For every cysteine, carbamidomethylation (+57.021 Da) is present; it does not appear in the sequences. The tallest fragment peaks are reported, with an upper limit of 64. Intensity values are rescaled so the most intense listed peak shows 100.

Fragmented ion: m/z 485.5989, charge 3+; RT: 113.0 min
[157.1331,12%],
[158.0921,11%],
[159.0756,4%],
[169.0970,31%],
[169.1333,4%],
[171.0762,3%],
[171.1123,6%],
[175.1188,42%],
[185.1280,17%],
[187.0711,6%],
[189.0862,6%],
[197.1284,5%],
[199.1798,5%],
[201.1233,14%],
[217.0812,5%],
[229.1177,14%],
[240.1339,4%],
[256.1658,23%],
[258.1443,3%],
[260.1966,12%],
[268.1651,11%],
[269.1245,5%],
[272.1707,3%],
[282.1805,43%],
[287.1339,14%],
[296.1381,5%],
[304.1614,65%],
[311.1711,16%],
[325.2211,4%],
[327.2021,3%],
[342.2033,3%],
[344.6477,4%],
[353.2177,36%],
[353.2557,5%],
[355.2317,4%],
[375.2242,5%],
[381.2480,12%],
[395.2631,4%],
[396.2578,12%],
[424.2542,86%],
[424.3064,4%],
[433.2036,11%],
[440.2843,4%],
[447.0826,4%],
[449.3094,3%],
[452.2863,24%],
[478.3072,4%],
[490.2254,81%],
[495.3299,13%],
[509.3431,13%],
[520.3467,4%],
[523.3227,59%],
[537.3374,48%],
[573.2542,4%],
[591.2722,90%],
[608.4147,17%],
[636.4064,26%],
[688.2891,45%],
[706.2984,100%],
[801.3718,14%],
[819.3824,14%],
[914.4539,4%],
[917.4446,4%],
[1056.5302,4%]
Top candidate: VPALAALLDTGEER
Assignment confidence: near certain, 99%
PTMs: none
Elemental formula: C63H107N17O22
From protein: Acyl-homoserine-lactone synthase (SPO2287, Q5LR44)
Species: Ruegeria pomeroyi
Assigned peaks:
* 175.1188 = y1
* 304.1614 = y2
* 433.2036 = y3
* 490.2254 = y4
* 591.2722 = y5
* 296.1381 = y5++
* 706.2984 = y6
* 819.3824 = y7
* 197.1284 = b2
* 268.1651 = b3
* 381.2480 = b4
* 452.2863 = b5
* 523.3227 = b6
* 636.4064 = b7
* 158.0921 = y1-NH3
* 287.1339 = y2-NH3
* 688.2891 = y6-H2O
* 344.6477 = y6-H2O++
* 801.3718 = y7-H2O
* 914.4539 = y8-H2O
* 1056.5302 = y10-H2O
* 169.1333 = a2
* 353.2557 = a4
* 495.3299 = a6
* 608.4147 = a7
* 157.1331 = int(AL-CO)
* 159.0756 = int(TG)
* 169.0970 = int(PA)
* 185.1280 = int(AL)
* 187.0711 = int(GE)
* 189.0862 = int(DT-CO)
* 201.1233 = int(LD-CO)
* 217.0812 = int(DT)
* 229.1177 = int(LD)
* 256.1658 = int(ALA)
* 282.1805 = int(PAL)
* 327.2021 = int(ALAA)
* 342.2033 = int(LLD)
* 353.2177 = int(PALA)
* 424.2542 = int(PALAA)
* 537.3374 = int(PALAAL)

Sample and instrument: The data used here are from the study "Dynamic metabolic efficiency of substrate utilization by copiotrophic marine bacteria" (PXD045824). The study covers Alteromonas macleodii and Ruegeria pomeroyi DSS-3. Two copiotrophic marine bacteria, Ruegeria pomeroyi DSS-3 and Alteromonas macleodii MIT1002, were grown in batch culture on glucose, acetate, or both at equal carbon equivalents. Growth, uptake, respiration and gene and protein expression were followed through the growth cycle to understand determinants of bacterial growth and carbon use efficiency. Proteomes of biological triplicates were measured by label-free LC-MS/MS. The sample: strain: DSS-3; material: cells; medium: acetate. The proteins underwent trypsin digestion. The instrument was Orbitrap Fusion.